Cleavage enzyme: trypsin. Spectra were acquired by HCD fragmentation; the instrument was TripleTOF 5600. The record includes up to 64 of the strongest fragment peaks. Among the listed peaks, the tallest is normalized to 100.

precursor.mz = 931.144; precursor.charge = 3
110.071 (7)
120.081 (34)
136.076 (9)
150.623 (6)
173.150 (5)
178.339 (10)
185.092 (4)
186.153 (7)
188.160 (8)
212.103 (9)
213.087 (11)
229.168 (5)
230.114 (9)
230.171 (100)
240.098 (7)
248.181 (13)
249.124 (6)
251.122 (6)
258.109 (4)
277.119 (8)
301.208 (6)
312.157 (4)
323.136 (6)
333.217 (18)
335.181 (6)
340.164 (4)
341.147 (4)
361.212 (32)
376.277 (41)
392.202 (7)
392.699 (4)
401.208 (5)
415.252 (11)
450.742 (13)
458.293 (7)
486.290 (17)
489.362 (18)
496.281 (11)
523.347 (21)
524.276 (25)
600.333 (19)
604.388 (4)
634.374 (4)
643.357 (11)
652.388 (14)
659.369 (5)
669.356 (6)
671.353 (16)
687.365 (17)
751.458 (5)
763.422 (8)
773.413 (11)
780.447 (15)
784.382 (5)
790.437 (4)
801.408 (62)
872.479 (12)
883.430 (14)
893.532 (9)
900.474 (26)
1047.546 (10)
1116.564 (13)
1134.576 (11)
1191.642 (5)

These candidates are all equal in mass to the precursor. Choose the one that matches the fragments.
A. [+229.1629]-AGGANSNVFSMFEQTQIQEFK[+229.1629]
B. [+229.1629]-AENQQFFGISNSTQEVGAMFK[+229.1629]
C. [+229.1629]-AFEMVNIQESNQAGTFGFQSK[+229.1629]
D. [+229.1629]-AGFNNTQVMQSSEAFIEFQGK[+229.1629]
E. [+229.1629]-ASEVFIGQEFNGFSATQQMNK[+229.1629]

A
b and y ions matched: 14 for A, 3 for B, 2 for C, 2 for D and 4 for E.

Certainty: 0.99
Fragment assignments:
230.171: tag ion
801.408: b(7)
376.277: y(1)
120.081: immonium F
900.474: b(8)
523.347: y(2)
600.333: b(5)
687.365: b(6)
486.290: b(4)
780.447: y(4)
652.388: y(3)
1116.564: b(10)-H2O
872.479: a(8)
1134.576: b(10)
773.413: a(7)
415.252: b(3)
1047.546: b(9)
230.114: int(QT)
893.532: y(5)
212.103: int(QT-H2O)
277.119: int(FE)
763.422: y(4)-NH3
458.293: a(4)
240.098: int(EQ-H2O)
301.208: b(1)
669.356: b(6)-H2O
249.124: int(FE-CO)
784.382: b(7)-NH3
659.369: a(6)
258.109: int(EQ)
634.374: y(3)-H2O